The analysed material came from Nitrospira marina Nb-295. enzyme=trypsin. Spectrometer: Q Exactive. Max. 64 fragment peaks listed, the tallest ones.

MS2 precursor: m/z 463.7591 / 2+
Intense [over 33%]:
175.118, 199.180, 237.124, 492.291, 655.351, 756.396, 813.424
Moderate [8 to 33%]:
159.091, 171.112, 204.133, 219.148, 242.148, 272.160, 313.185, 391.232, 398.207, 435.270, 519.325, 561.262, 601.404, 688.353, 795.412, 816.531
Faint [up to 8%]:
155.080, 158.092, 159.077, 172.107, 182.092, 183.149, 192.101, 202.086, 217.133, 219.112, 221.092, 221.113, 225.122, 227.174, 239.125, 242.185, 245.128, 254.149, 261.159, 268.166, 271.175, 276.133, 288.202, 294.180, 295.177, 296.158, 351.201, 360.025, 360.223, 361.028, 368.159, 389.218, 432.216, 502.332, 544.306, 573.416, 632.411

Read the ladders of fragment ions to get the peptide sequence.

Charge 2+ and m/z 463.7591 put the neutral mass of the precursor at 925.504 Da.

Beginning at water plus a proton (19.018), read the y ions from the C-terminus:
y1 175.118: +156.100 = R
y2 288.202: +113.084 = L/I
y3 435.270: +147.068 = F
y4 492.291: +57.021 = G
y5 655.351: +163.060 = Y
y6 756.396: +101.045 = T
y7 813.424: +57.028 = G
MH+ exceeds the last y ion by 113.09, corresponding to L/I

b series | from N-terminus | start H+ (1.007):
b2 171.112: +170.105 = a gap that could be A + V, or G + L/I
b3 272.160: +101.048 = T

The matched peptide reads LGTYGFLR and has a calculated mass of 925.502 Da. The masses do not tell L from I, so that choice is not read from the ladders.

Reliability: high
Marked peaks: 175.118 = y1, 288.202 = y2, 435.270 = y3, 492.291 = y4, 655.351 = y5, 756.396 = y6, 813.424 = y7, 171.112 = b2, 272.160 = b3, 158.092 = y1-NH3, 271.175 = y2-NH3, 795.412 = y7-H2O, 398.207 = y7-H2O++, 254.149 = b3-H2O, 159.077 = int GT, 221.092 = int YG, 261.159 = int FL, 368.159 = int YGF